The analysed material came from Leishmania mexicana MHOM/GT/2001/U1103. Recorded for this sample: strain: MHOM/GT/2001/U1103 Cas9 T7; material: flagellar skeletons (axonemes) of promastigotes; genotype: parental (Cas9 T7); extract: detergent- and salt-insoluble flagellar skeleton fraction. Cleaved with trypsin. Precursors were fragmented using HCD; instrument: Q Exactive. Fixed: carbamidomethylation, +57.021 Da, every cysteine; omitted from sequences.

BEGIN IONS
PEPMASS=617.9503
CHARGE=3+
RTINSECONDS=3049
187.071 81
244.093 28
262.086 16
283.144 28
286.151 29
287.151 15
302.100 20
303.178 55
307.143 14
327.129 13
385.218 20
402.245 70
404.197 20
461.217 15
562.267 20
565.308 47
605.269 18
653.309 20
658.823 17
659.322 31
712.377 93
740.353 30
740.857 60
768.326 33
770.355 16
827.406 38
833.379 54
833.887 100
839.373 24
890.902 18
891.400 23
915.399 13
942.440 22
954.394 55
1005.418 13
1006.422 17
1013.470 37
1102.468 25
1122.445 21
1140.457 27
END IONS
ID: ADGEYFRADDFYVGAR
Confidence: 99%
Mods: none
Elemental formula: C83H114N22O27
Theoretical neutral mass: 1850.8224 Da
Explained intensity: 66%
Backbone bonds with an ion: 12 of 15
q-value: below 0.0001
Source protein: DM10 domain-containing protein (LMXM_27_0870, E9AYY9)
Taxon: Leishmania mexicana
Observed mass: 1850.829 Da
Order taken from the database: F6-R7, G14-R16
Annotated peaks: 303.178 is y3 | 402.245 is y4 | 565.308 is y5 | 712.377 is y6 | 827.406 is y7 | 942.440 is y8 | 1013.470 is y9 | 658.823 is y11^2+ | 740.353 is y12^2+ | 833.379 is y14^2+ | 890.902 is y15^2+ | 187.071 is b2 | 244.093 is b3 | 839.373 is b7 | 1140.457 is b10 | 286.151 is y3-NH3 | 385.218 is y4-NH3 | 1122.445 is b10-H2O | 302.100 is internal DGE | 833.887 is y14^2+ iso1 | 891.400 is y15^2+ iso1